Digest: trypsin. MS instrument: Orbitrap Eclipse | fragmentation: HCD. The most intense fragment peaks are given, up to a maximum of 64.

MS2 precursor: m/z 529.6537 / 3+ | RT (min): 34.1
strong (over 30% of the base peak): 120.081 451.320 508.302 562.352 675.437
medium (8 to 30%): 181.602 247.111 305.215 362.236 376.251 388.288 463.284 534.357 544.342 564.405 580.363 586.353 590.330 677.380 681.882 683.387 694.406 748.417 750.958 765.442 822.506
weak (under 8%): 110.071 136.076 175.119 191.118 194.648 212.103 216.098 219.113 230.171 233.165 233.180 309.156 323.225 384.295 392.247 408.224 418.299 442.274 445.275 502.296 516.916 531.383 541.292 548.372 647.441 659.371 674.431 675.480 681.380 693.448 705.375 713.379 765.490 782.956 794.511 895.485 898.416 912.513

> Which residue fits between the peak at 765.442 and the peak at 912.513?
The gap is 147.071, which matches phenylalanine (F), residue mass 147.068.

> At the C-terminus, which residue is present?
K (lysine).

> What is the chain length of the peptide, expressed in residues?
The peptide is 9 residues long.

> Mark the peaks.
immonium F = 120.08 | int. FA-CO = 191.12 | int. FA = 219.11 | whole tag = 305.22 | b1+ = 376.25 | b2-H2O+ = 445.28 | y1+ = 451.32 | b2+ = 463.28 | a3+ = 534.36 | b3-H2O+ = 544.34 | b3+ = 562.35 | y2+ = 580.36 | a4+ = 647.44 | b4+ = 675.44 | y3-NH3+ = 677.38 | y3+ = 694.41 | y4-NH3+ = 748.42 | y4+ = 765.44 | a5+ = 794.51 | b5+ = 822.51 | y5-NH3+ = 895.49 | y5+ = 912.51

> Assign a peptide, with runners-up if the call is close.
1. (tmtpro)-ASVLFANEK(tmtpro) (high)